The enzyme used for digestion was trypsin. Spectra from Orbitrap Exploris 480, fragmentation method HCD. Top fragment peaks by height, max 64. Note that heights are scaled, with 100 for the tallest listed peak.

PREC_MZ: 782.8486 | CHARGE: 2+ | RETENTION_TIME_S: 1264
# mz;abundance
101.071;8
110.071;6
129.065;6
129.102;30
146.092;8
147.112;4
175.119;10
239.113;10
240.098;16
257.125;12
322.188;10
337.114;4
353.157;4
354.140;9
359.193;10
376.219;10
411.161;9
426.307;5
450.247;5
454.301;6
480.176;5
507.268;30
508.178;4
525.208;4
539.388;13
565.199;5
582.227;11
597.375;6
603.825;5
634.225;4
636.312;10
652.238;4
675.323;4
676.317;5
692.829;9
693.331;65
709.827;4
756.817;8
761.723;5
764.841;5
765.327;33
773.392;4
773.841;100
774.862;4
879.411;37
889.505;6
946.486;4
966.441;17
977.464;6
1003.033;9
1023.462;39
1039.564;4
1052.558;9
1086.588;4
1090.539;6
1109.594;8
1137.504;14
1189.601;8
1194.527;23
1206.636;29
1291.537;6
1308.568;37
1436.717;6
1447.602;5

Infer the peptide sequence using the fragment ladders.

Precursor m/z 782.8486 at 2+ works out to 1563.683 Da neutral mass.

In the y series, reading runs from the C-terminus and begins at water plus a proton (19.018):
y1 175.119: +156.101 = R
y2 322.188: +147.069 = F
y3 450.247: +128.059 = Q
y4 507.268: +57.021 = G
y5 636.312: +129.044 = E
y6 693.331: +57.019 = G
y7 879.411: +186.080 = W
y8 966.441: +87.030 = S
y9 1023.462: +57.021 = G
y10 1137.504: +114.042 = N
y11 1194.527: +57.023 = G
y12 1308.568: +114.041 = N
Interval from the last y ion to the full peptide (MH+): 256.12 = maybe Q + Q

Putting the steps together: (256.12 Da)NGNGSWGEGQFR. This is not a full sequence.

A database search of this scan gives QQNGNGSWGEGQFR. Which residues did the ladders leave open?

The gap of 256.12 is QQ, calculated 256.117.
Whole peptide: calculated 1563.681 Da, measured 1563.683.

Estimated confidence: 0.99
Assignments: 773.841 [p-H2O²⁺], 693.331 [y6], 1023.462 [y9], 879.411 [y7], 1308.568 [y12], 507.268 [y4], 1194.527 [y11], 966.441 [y8], 240.098 [b2-NH3], 1137.504 [y10], 257.125 [b2], 582.227 [b6-NH3], 322.188 [y2], 636.312 [y5], 239.113 [b2-H2O], 175.119 [y1], 411.161 [b4-NH3], 354.140 [b3-NH3], 101.071 [a1], 1291.537 [y12-NH3], 450.247 [y3], 525.208 [b5-NH3], 353.157 [b3-H2O], 675.323 [y6-H2O]